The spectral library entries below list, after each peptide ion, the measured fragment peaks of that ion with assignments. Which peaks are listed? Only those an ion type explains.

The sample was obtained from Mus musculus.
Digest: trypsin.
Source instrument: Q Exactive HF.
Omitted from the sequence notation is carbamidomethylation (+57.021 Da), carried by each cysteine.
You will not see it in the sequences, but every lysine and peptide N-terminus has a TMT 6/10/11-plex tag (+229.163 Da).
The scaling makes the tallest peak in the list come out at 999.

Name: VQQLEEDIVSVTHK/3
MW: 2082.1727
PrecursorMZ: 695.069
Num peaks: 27
101.0716 57 Imm-Q
102.0555 122 Imm-E
110.0719 288 Imm-H
159.1129 82 internal VS-CO
187.1084 70 internal VS
201.1237 67 internal VT
230.1705 910 whole tag
239.1140 60 internal TH
245.0772 57 internal ED
257.1713 245 y2 2+
301.2446 95 a1
307.6949 102 y3 2+
329.2387 199 b1
376.2763 999 y1
457.2981 288 b2
513.3360 427 y2
557.3589 69 a3
585.3569 557 b3
614.3801 558 y3
698.4411 349 b4
713.4521 106 y4
800.4841 280 y5
827.4841 247 b5
899.5494 91 y6
956.5283 84 b6
1071.5542 927 b7
1184.6387 113 b8
Reliability: 99%

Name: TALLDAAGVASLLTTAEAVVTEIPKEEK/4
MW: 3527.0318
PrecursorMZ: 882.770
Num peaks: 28
201.0873 133 internal AE
201.1233 69 internal SL
230.1705 223 whole tag
272.1244 108 internal AEA
376.2761 126 y1
402.2558 73 b2
505.3191 95 y2
515.3400 199 b3
544.8403 585 y5 2+
601.3837 211 y6 2+
628.4244 137 b4
634.3611 72 y3
665.9037 76 y7 2+
716.4285 198 y8 2+
743.4515 500 b5
765.9625 182 y9 2+
814.4888 296 b6
851.0159 78 y11 2+
885.5256 308 b7
915.5384 77 y12 2+
942.5474 999 b8
1041.6151 166 b9
1088.6737 586 y5
1112.6539 97 b10
1181.6752 179 b11-H2O
1201.7605 90 y6
1431.8484 119 y8
1530.9197 70 y9
Reliability: 99%

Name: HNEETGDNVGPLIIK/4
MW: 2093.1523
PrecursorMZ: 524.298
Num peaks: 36
155.0818 216 internal GP
183.1494 253 internal PL-CO
211.1445 132 internal PL
230.0769 84 internal DN
230.1706 358 whole tag
241.1401 114 b2 2+
268.1663 44 internal GPL
274.1031 41 internal TGD
305.6614 180 b3 2+
339.2348 82 a1
361.6707 43 b4-NH3 2+
367.2303 298 b1
370.1833 272 b4 2+
376.2765 883 y1
388.1458 48 internal TGDN
411.7014 150 b5-H2O 2+
420.7076 135 b5 2+
440.2125 88 b6-H2O 2+
449.2169 127 b6 2+
481.2725 196 b2
489.3606 999 y2
497.7263 82 b7-H2O 2+
498.2212 41 b7-NH3 2+
506.7316 407 b7 2+
554.7477 122 b8-H2O 2+
555.2440 156 b8-NH3 2+
563.7526 442 b8 2+
602.4462 515 y3
610.3165 220 b3
613.2848 82 b9 2+
715.5264 111 y4
739.3581 339 b4
840.4059 107 b5
897.4252 45 b6
1012.4548 274 b7
1126.5013 158 b8
Reliability: 99%

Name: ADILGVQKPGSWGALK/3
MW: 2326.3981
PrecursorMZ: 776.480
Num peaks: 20
230.1707 999 whole tag
273.2129 55 a1
301.2079 81 b1
376.2764 240 y1
416.2351 497 b2
489.3606 86 y2
501.3266 35 a3
529.3198 158 b3
560.3987 52 y3
617.4207 119 y4
642.4070 217 b4
699.4260 184 b5
770.5031 46 a6
798.4944 111 b6
803.5005 47 y5
843.5084 35 y12 2+
884.5151 36 b13 2+
926.5544 73 b7
947.5516 40 y7
1044.6074 272 y8
Reliability: 99%

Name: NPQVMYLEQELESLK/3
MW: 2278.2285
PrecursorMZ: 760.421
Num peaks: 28
101.0716 131 Imm-Q
102.0557 197 Imm-E
104.0535 236 Imm-M
136.0760 714 Imm-Y
215.1396 157 internal LE-CO
226.1192 105 internal PQ
230.1707 769 whole tag
240.0985 216 internal EQ-H2O
243.1345 180 internal LE
258.1087 171 internal EQ
325.1873 72 internal PQV
344.2137 399 b1
376.2765 999 y1
489.3609 288 y2
541.3323 75 a3
569.3258 513 b3
576.3935 515 y3
640.4005 150 a4
668.3948 817 b4
687.4258 106 y4-H2O
705.4367 361 y4
799.4354 938 b5
818.5213 186 y5
934.5043 94 a6
947.5659 85 y6
962.4990 558 b6
1075.5817 135 b7
1204.6276 99 b8
Reliability: 99%